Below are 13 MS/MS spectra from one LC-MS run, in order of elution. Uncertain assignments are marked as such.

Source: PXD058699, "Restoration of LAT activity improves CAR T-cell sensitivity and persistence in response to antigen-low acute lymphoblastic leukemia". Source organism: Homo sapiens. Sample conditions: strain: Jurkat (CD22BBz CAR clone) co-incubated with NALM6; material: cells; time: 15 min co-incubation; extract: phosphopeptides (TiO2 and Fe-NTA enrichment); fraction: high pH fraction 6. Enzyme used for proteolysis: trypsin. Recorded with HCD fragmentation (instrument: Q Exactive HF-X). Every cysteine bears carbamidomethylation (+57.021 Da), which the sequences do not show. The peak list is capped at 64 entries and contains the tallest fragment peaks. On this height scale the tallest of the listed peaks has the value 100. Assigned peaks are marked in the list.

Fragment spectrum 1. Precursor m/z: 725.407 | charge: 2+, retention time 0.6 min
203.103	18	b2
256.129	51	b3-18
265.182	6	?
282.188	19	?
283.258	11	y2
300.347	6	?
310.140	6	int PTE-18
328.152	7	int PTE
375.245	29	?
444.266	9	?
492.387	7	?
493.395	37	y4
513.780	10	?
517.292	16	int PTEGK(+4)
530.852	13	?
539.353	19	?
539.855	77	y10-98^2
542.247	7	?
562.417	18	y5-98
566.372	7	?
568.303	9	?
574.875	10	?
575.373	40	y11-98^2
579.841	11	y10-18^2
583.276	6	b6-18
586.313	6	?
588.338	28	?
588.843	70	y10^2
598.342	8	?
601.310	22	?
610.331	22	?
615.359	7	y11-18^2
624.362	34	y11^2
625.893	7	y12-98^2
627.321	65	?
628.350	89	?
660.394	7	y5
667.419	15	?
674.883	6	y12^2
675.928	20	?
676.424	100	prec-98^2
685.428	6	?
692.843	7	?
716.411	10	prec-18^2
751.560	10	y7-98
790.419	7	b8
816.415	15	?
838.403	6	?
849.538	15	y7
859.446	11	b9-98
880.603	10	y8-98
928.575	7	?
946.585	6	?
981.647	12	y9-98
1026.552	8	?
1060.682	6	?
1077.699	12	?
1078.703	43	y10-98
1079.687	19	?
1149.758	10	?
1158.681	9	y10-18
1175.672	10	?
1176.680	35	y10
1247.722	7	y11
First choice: TTAPTEGK(+4)S(ph)PLK(+4)K(+4)
Estimated probability: 99%
Modified residues: a SILAC label on K8, phosphorylation on S9, a SILAC label on K12 and a SILAC label on K13

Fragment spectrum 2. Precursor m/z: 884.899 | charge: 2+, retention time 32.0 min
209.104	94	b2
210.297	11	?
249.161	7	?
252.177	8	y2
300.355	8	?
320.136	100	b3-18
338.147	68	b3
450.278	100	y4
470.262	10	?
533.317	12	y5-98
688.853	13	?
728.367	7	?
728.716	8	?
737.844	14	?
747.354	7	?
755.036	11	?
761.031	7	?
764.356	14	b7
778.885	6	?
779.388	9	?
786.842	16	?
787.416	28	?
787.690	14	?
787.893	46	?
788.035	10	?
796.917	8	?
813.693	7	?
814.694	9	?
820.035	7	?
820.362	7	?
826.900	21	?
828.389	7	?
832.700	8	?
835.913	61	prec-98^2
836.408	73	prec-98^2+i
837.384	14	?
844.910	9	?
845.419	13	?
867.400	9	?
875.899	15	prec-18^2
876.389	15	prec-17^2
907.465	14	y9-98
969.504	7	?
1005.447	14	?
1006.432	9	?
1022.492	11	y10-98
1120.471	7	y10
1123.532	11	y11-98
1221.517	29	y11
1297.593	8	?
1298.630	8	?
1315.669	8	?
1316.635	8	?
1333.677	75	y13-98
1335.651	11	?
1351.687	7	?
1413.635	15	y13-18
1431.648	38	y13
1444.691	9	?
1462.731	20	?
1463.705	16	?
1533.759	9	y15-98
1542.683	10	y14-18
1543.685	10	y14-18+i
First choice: HAEPLTDTGSET(ph)PTAR(+6)
Estimated probability: 95%
Modified residues: phosphorylation on T12 and a heavy SILAC label on R16

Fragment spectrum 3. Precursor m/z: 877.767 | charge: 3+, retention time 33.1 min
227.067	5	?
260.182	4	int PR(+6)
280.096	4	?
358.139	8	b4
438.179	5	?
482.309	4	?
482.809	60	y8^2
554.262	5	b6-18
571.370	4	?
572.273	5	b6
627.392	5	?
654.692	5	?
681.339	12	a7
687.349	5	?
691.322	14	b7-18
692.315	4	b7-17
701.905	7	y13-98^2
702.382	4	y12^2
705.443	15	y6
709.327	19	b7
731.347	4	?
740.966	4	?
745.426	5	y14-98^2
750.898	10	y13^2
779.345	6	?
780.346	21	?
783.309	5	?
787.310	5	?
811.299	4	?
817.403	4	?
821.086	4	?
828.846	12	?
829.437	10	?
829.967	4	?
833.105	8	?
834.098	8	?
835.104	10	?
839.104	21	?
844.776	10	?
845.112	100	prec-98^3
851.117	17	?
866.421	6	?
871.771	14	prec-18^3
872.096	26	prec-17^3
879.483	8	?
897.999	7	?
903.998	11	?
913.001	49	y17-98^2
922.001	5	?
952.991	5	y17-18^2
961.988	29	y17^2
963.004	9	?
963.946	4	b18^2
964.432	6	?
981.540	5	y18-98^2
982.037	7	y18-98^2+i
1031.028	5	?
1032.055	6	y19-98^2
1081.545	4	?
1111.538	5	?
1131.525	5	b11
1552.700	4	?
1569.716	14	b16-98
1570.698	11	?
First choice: NGGELTHPTHSPGQSS(ph)PR(+6)PVISQR(+6)
Estimated probability: 80%
Runners-up: NGGELTHPTHSPGQS(ph)SPR(+6)PVISQR(+6) 5%
The site of the modification is ambiguous.

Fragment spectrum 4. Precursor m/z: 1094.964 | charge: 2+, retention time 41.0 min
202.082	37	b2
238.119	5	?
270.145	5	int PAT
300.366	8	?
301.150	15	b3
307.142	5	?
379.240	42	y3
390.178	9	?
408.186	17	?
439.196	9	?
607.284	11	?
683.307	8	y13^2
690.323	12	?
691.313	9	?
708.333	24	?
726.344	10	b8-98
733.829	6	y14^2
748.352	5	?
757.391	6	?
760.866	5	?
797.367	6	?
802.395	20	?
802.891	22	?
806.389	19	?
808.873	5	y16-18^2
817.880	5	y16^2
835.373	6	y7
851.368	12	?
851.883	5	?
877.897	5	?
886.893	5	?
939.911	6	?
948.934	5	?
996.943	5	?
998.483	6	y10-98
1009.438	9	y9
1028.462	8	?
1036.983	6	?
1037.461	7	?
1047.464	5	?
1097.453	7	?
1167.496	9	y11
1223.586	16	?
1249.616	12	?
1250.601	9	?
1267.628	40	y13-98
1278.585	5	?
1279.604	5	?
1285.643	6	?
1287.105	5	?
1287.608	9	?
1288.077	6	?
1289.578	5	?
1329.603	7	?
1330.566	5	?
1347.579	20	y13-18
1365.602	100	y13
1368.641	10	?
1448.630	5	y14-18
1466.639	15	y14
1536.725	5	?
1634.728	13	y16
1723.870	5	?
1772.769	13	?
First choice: SNVSS(ph)PATPTASSSSSTT(ph)PTR(+6)
Estimated probability: 40%
Runners-up: SNVSS(ph)PATPTASSSSS(ph)TTPTR(+6) 10%; SNVSS(ph)PATPTASSSS(ph)STTPTR(+6) 10%; SNVS(ph)SPATPTASSSSSTT(ph)PTR(+6) 10%
The site of the modification is ambiguous.

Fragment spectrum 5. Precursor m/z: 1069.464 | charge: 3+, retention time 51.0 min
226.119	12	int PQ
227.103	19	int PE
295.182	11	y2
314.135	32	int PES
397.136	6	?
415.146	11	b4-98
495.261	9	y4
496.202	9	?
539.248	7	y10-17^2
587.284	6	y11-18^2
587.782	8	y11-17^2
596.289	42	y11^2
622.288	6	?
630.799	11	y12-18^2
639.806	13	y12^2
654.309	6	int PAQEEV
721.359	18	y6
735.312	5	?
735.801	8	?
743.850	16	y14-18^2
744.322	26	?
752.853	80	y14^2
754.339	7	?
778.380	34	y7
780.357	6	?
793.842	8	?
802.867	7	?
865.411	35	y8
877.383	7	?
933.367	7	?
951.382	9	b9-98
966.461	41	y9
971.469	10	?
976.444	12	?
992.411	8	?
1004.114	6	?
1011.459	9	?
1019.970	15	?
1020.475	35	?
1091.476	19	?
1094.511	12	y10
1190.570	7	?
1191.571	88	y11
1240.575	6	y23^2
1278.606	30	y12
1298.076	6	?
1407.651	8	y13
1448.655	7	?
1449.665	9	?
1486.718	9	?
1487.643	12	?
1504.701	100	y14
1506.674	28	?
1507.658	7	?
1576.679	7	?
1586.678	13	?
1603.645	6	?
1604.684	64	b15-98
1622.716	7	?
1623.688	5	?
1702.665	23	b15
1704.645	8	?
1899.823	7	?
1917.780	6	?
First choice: S(ph)SEEVDGQHPAQEEVPESPQTSGPEAENR(+6)
Estimated probability: 65%
Runners-up: SS(ph)EEVDGQHPAQEEVPESPQTSGPEAENR(+6) 25%
The site of the modification is ambiguous.

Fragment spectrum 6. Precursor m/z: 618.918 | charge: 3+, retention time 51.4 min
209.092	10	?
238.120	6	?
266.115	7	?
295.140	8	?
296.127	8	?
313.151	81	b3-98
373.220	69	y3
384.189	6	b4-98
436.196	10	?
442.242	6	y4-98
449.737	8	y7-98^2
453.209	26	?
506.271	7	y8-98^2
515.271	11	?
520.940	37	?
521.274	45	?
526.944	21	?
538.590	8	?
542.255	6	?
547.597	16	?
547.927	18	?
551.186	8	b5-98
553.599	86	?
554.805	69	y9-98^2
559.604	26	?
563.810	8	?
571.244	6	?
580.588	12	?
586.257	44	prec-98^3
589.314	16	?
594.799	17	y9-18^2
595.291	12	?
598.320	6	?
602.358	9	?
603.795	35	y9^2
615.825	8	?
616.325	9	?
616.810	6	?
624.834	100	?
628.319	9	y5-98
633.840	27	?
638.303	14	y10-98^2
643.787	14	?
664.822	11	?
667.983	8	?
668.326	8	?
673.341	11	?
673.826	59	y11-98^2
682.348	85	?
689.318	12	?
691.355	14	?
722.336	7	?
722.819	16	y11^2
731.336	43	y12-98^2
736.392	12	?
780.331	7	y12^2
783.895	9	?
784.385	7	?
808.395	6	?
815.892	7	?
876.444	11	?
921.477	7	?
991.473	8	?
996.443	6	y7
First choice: S(ph)KDAS(ph)PINRWS(ph)PTR
Estimated probability: 98%
Modified residues: phosphorylation on S1, phosphorylation on S5 and phosphorylation on S11

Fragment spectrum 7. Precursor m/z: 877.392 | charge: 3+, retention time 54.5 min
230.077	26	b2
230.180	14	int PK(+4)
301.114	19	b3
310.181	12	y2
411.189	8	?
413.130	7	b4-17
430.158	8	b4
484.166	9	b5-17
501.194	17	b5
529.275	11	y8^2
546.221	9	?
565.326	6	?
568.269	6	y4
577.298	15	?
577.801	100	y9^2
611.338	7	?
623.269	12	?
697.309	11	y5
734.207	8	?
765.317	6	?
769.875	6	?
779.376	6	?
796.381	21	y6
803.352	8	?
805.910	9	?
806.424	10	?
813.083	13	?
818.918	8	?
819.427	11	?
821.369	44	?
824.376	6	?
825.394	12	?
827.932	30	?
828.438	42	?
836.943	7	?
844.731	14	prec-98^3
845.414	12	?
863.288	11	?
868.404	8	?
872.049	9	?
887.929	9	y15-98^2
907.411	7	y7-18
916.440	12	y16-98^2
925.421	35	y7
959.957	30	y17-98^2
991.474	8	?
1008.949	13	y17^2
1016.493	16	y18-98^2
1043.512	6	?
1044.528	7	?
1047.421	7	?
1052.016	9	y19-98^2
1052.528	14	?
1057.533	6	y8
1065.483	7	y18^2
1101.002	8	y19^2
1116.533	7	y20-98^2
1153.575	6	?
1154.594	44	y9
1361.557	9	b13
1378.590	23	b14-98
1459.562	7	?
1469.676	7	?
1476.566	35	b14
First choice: DNAEAISGHS(ph)VEADPK(+4)EVEEEER(+6)
Estimated probability: 98%
Modified residues: phosphorylation on S10, a SILAC label on K16 and a heavy SILAC label on R23

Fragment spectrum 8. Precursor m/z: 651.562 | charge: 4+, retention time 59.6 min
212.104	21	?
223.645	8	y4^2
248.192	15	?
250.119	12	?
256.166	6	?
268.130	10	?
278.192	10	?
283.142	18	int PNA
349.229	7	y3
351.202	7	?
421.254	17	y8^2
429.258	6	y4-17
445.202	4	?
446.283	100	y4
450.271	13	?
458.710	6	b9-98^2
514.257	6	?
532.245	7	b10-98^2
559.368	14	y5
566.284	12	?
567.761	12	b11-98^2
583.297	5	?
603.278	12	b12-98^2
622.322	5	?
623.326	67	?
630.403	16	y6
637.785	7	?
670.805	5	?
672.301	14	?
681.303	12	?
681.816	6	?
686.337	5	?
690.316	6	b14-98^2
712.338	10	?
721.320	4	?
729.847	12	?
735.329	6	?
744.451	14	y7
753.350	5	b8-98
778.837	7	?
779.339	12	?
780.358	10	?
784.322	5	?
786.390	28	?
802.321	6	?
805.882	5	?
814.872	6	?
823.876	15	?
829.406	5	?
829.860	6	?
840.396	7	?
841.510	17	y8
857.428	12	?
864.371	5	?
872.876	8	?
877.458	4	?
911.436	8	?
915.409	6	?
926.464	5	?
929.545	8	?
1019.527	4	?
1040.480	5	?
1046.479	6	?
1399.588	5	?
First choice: ASPGHS(ph)PHYFAASSPTSPNALPPAR(+6)
Estimated probability: 50%
Runners-up: AS(ph)PGHSPHYFAASSPTSPNALPPAR(+6) 50%
The site of the modification is ambiguous.

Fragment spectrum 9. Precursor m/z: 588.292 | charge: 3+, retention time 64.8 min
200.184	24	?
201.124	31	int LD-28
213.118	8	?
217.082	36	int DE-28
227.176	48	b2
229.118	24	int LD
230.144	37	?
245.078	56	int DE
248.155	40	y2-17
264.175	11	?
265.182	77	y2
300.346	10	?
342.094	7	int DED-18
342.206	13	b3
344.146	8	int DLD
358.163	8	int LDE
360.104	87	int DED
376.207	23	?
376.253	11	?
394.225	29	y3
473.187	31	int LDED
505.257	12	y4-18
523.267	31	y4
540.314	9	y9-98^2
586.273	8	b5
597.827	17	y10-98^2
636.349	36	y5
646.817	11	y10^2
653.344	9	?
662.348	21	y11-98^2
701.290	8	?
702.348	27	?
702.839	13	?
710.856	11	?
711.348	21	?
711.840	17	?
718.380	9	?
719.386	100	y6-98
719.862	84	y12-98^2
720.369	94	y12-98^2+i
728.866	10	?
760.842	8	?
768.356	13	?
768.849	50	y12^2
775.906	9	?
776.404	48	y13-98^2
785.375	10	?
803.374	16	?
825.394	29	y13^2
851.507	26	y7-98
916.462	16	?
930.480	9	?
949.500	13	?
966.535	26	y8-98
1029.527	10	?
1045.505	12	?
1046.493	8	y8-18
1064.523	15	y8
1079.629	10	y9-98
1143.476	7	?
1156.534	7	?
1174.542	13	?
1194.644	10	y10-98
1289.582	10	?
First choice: LLDEDLDK(+4)T(ph)LEENK(+4)
Estimated probability: 99%
Modified residues: a SILAC label on K8, phosphorylation on T9 and a SILAC label on K14

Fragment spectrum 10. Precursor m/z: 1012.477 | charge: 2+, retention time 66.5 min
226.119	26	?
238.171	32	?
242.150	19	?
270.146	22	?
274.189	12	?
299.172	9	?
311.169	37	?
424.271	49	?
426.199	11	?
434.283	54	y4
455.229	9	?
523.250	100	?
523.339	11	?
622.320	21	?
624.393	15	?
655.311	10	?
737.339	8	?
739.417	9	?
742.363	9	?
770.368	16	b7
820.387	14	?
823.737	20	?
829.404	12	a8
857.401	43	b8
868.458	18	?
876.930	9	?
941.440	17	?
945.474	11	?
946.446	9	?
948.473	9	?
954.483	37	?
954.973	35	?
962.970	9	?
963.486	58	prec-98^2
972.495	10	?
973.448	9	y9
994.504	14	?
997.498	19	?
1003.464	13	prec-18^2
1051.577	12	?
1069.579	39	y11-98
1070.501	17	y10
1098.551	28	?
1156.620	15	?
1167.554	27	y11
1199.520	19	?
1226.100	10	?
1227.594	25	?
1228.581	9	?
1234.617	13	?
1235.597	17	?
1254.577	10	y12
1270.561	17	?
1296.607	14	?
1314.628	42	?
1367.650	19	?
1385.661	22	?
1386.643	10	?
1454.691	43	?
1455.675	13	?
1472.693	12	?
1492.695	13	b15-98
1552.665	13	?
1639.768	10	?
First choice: AMVSPFHSPPSTPSS(ph)PGVR(+6)
Estimated probability: 65%
Runners-up: AMVSPFHSPPST(ph)PSSPGVR(+6) 10%; AMVSPFHSPPSTPS(ph)SPGVR(+6) 5%
The site of the modification is ambiguous.

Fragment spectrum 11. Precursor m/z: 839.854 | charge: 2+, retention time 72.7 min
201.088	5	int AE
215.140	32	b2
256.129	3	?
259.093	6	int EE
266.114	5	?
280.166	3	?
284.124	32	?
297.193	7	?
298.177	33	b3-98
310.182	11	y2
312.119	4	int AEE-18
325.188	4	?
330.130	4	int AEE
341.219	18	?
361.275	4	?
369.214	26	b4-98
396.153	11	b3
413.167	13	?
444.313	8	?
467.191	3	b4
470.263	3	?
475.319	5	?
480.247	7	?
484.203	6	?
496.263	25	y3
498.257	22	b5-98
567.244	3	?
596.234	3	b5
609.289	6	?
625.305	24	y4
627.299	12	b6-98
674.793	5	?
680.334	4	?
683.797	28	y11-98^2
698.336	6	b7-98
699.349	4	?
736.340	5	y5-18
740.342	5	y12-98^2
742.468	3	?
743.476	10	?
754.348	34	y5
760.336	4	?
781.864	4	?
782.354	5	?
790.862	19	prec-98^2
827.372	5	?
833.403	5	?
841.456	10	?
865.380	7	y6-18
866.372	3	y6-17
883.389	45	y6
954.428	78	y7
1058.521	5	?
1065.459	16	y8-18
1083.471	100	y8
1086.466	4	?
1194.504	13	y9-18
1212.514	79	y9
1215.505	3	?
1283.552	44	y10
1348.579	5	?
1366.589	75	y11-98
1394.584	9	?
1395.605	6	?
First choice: TLT(ph)AEEAEEEWER(+6)
Estimated probability: 99%
Modified residues: phosphorylation on T3 and a heavy SILAC label on R13

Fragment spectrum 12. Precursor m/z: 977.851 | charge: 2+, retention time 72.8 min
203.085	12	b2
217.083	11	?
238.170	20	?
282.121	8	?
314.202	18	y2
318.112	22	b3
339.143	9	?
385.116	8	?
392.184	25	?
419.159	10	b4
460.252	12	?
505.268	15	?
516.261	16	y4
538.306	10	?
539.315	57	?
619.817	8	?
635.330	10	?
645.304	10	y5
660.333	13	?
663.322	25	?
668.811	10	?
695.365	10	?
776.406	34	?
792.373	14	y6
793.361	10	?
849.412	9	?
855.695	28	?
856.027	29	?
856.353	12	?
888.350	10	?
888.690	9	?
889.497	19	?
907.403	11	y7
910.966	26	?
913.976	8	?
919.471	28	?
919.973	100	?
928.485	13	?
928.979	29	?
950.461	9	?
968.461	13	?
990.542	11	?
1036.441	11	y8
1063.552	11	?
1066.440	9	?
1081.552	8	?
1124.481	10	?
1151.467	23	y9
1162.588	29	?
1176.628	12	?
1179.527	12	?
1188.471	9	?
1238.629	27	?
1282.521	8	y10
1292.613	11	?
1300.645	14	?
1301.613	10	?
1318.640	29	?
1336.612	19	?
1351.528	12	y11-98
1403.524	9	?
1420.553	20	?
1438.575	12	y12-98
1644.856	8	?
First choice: MADTSS(ph)MDEDFESDYK(+4)
Estimated probability: 80%
Runners-up: MADTS(ph)SMDEDFESDYK(+4) 15%
The site of the modification is ambiguous.

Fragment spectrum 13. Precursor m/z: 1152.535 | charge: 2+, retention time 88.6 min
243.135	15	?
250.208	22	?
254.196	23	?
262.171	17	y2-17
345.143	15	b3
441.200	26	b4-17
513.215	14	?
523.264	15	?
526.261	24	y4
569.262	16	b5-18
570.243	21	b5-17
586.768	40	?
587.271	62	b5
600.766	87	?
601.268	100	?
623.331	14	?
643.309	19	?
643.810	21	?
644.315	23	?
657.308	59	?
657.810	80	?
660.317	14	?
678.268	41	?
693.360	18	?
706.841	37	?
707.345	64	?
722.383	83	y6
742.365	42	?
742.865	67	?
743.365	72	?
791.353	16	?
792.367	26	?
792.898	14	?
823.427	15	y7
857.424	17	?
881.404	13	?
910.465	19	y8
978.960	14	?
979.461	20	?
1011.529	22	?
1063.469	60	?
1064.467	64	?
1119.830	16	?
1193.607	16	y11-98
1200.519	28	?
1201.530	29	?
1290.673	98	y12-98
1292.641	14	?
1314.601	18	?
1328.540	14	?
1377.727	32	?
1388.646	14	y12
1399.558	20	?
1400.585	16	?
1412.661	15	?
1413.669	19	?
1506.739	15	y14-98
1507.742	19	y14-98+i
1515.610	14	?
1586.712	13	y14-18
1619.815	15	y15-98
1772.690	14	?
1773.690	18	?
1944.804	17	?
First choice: QDTLELESPS(ph)LTSTPVCSQK(+4)
Estimated probability: 75%
Runners-up: QDTLELESPSLT(ph)STPVCSQK(+4) 15%
The site of the modification is ambiguous.